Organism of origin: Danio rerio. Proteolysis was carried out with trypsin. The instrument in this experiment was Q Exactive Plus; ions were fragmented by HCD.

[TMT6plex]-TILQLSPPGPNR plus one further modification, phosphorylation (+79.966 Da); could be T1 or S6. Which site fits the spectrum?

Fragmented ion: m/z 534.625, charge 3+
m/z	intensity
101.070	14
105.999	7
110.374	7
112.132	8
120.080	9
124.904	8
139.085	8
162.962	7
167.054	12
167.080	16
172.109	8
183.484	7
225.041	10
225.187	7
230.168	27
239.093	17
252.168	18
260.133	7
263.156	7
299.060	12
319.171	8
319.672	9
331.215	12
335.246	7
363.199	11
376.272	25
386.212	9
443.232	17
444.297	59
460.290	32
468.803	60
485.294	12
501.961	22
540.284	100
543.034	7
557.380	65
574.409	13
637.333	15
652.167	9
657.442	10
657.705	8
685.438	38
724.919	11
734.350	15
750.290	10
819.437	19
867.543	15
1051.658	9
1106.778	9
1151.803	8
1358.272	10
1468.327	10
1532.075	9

The site is S6, and the peptide is written [TMT6plex]-TILQLS[Phospho]PPGPNR. What is seen for b2 at 444.297, b3 at 557.380 and b4 at 685.438 fits S6 and does not fit T1.

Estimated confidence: 0.99
Interpreted peaks:
m/z 101.070: immonium Q
m/z 230.168: whole tag
m/z 319.171: y6++
m/z 331.215: b1
m/z 386.212: y3
m/z 443.232: y4
m/z 444.297: b2
m/z 501.961: precursor-H3PO4+++
m/z 540.284: y5
m/z 557.380: b3
m/z 637.333: y6
m/z 657.442: a4
m/z 685.438: b4
m/z 819.437: y8-H3PO4
m/z 867.543: b6-H3PO4